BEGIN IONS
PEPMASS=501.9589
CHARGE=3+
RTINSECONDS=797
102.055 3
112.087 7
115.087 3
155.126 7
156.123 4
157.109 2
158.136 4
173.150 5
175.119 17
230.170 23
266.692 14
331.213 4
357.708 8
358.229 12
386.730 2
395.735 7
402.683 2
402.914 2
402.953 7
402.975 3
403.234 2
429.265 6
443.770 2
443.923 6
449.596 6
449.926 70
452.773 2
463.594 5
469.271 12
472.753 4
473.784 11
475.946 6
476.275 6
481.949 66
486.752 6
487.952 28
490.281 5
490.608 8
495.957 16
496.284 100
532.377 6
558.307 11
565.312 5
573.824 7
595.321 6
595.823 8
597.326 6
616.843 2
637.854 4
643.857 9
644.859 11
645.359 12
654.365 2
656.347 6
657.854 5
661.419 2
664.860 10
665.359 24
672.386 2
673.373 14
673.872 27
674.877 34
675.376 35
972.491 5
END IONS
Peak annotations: y1 = 175.119, y2 = 532.377, y2^2 = 266.692, y3 = 661.419, y3^2 = 331.213, y4^2 = 395.735, y5^2 = 473.784, y7^2 = 573.824, b1 = 358.229, b2 = 429.265, b3 = 558.307, b4^2 = 357.708, b6 = 972.491, b6^2 = 486.752, y1-H2O = 157.109, y4-H2O^2 = 386.730, y7-NH3^2 = 565.312, parent-H2O^3 = 495.957, parent-NH3^3 = 496.284, immonium E = 102.055, immonium R-NH3 = 112.087, cleaved tag = 230.170
Ranking:
1. [TMT6plex]-QAEREEK[TMT6plex]R (prob. 0.99)
Mods: a TMT 6/10/11-plex tag on the N-terminus and a TMT 6/10/11-plex tag on K7
Molecular formula: C57[13C]8H112N18[15N]2O20
Theoretical neutral mass: 1502.8571 Da
Precursor error: -1.5 ppm
Matched intensity: 36%
Bond coverage: 7 of 7
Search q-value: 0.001
Organism: Rattus norvegicus
Observed mass: 1502.855 Da

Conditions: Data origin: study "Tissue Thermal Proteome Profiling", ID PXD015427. Derived from Rattus norvegicus. The protein sample was treated with trypsin for digestion. Fragmentation was carried out by HCD, with Q Exactive as the instrument.